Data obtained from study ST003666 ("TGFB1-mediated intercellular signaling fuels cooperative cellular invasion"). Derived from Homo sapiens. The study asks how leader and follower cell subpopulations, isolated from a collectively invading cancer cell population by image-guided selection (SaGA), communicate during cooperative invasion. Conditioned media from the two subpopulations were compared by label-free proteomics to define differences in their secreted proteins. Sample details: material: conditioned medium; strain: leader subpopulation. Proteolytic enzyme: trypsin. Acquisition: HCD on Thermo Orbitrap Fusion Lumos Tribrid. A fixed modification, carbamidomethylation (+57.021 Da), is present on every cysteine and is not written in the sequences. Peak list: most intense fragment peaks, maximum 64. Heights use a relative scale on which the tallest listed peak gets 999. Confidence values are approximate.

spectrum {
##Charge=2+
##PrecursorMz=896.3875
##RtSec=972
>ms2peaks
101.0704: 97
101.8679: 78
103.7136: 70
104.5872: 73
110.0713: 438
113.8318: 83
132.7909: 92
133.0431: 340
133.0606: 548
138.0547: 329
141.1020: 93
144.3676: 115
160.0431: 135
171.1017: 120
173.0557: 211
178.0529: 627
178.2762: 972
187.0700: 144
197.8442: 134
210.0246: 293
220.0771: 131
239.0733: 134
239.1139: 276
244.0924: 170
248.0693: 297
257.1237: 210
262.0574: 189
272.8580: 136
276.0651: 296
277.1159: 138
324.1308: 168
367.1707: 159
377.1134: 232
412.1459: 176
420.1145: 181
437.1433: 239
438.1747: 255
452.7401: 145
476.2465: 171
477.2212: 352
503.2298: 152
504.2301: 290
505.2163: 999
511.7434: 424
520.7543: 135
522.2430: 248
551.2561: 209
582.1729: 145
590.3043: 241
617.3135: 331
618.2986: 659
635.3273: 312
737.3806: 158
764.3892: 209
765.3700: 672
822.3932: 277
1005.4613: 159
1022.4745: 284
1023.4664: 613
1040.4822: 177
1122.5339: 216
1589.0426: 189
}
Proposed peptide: QQQHLFGSNVTDCSGN (fairly high, 90%)
Modified residues: only the fixed ones
Explained intensity: 60%
Bonds covered: 7 of 15
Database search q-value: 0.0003
From protein: Serotransferrin (TF, P02787)
Protein positions: 622-637
Species: Homo sapiens
Cleavage: one end was not made by the enzyme
Labelled peaks: a1+ 101.0704 | H immonium 110.0713 | C(cam) immonium 133.0431 | y1+ 133.0606 | y2-NH3+ 173.0557 | int CS-CO 220.0771 | b2-H2O+ 239.1139 | int CS 248.0693 | b2+ 257.1237 | int DC 276.0651 | y3+ 277.1159 | b3-H2O+ 367.1707 | int TDC 377.1134 | y4-NH3+ 420.1145 | y4+ 437.1433 | b4-H2O+ 504.2301 | b4-NH3+ 505.2163 | b9-H2O++ 511.7434 | b9++ 520.7543 | b4+ 522.2430 | b5-H2O+ 617.3135 | b5-NH3+ 618.2986 | b5+ 635.3273 | b6-H2O+ 764.3892 | b6-NH3+ 765.3700 | b7-NH3+ 822.3932 | b9-H2O+ 1022.4745 | b9-NH3+ 1023.4664 | b9+ 1040.4822 | b10-NH3+ 1122.5339